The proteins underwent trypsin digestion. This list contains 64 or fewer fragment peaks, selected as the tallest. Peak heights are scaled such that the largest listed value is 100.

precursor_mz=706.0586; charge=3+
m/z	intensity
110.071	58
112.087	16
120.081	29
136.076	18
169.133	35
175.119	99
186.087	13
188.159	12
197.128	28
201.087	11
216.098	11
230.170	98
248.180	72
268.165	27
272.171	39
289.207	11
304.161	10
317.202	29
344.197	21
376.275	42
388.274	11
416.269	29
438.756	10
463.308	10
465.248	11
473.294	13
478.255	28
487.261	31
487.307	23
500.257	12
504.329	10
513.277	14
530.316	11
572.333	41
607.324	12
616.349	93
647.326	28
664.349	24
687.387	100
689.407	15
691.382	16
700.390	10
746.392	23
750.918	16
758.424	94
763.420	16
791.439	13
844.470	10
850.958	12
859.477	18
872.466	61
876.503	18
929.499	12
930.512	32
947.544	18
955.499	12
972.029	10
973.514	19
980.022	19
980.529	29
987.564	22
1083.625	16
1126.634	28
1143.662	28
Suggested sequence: [TMT6plex]-SVAEAANTPVALVFGRER, near certain
PTMs: a TMT 6/10/11-plex tag on the N-terminus
Formula: C90[13C]4H155N26[15N]O28
Explained intensity: 69%
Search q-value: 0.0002
Neutral mass: 2115.154 Da
Assignments: immonium R-NH3 112.087, immonium F 120.081, int. PV-CO 169.133, y1 175.119, int. AN 186.087, int. PV 197.128, int. AE 201.087, int. NT 216.098, whole tag 230.170, int. PVA 268.165, a1 289.207, y2 304.161, b1 317.202, a2 388.274, b2 416.269, y7++ 438.756, b3 487.307, y4-NH3 500.257, y10++ 572.333, b4 616.349, y5-NH3 647.326, y5 664.349, b5 687.387, prec-NH3+++ 700.390, y6-NH3 746.392, y14++ 750.918, b6 758.424, y6 763.420, a7 844.470, y16++ 850.958, y7-NH3 859.477, b7 872.466, y7 876.503, y8-NH3 930.512, y8 947.544, b8-H2O 955.499, b8 973.514, y10-NH3 1126.634, y10 1143.662